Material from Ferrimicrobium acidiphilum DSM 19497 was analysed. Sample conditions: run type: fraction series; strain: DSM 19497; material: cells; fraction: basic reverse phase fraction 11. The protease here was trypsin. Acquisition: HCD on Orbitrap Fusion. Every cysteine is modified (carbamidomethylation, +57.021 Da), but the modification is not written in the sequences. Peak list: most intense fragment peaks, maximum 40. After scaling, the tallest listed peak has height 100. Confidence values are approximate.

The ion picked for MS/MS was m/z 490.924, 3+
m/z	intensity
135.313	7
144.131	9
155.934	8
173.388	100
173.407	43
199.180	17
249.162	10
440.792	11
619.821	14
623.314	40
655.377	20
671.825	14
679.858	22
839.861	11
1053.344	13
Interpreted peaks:
623.314,y5
671.825,y11^2
Peptide call: KVSQIYEATFER (possible)